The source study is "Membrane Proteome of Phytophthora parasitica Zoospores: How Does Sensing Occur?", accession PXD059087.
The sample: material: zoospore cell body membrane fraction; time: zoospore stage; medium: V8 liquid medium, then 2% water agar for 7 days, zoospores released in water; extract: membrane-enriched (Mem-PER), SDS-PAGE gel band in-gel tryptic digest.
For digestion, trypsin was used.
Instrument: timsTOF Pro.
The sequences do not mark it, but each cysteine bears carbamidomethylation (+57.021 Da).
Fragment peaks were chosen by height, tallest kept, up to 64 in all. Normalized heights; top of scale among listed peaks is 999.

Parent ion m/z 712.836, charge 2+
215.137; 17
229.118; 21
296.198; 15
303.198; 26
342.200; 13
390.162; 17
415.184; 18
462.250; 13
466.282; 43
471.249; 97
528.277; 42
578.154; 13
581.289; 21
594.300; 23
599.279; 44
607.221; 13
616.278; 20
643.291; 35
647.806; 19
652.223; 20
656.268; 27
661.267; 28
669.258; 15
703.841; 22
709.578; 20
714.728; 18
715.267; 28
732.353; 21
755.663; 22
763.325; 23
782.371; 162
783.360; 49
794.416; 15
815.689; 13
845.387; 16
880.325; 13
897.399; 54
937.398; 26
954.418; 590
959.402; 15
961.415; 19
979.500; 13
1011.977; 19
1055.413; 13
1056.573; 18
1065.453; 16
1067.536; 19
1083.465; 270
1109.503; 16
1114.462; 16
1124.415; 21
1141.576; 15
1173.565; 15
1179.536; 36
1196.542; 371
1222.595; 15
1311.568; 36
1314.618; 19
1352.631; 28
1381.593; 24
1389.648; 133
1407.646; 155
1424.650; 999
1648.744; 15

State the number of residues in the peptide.
Residue count: 13.

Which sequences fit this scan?
LDLEGDSNDYVGK
Estimated confidence: confident, 99%
Other possibilities: none in contention

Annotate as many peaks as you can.
303.198 (y3), 581.289 (y5), 782.371 (y7), 897.399 (y8), 954.418 (y9), 1083.465 (y10), 1196.542 (y11), 1311.568 (y12), 229.118 (b2), 342.200 (b3), 471.249 (b4), 643.291 (b6), 959.402 (b9), 937.398 (y9-NH3), 1065.453 (y10-H2O), 1179.536 (y11-NH3), 1424.650 (precursor), 415.184 (internal-DLEG)